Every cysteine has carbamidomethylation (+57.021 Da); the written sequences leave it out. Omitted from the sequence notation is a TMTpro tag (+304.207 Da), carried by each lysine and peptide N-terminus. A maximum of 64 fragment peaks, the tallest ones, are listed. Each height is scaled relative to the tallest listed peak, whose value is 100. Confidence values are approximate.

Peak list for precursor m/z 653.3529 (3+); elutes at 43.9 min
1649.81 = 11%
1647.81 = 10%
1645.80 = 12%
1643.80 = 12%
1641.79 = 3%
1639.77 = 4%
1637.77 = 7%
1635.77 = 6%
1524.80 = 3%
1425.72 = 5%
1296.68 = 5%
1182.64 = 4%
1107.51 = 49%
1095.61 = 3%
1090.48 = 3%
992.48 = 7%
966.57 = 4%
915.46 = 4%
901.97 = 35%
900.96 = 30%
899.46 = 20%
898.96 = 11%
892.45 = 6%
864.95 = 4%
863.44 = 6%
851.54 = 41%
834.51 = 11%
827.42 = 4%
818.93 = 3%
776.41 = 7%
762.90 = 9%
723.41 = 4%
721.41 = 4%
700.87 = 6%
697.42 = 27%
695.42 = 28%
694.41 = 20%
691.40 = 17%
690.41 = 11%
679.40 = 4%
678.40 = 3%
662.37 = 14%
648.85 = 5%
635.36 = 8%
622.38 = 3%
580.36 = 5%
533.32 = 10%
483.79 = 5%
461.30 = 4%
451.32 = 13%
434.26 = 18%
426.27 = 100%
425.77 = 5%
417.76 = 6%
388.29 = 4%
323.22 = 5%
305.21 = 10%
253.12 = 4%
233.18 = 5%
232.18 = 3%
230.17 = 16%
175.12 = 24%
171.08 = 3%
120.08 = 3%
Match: EVENSEDPKFR, near certain
Theoretical neutral mass: 1957.0402 Da | Mass error: -1.7 ppm | Organism: Homo sapiens | Precursor neutral mass: 1957.037 Da
Marked peaks:
mz,ion
426.27,y(4)++
1107.51,b(7)
851.54,y(4)
175.12,y(1)
434.26,b(1)
662.37,b(3)
834.51,y(4)-NH3
533.32,b(2)
305.21,tag ion
762.90,y(10)++
776.41,b(4)
992.48,b(6)
417.76,y(4)-NH3++
863.44,b(5)
648.85,y(8)++
1425.72,y(9)
483.79,y(5)++
1296.68,y(8)
966.57,y(5)
1182.64,y(7)
120.08,immonium F
1524.80,y(10)
1090.48,b(7)-NH3
818.93,b(9)++
1095.61,y(6)

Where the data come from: The sample material stems from Homo sapiens. Enzymatic digestion was performed using trypsin. Instrument = Orbitrap Exploris 480; fragmentation = HCD.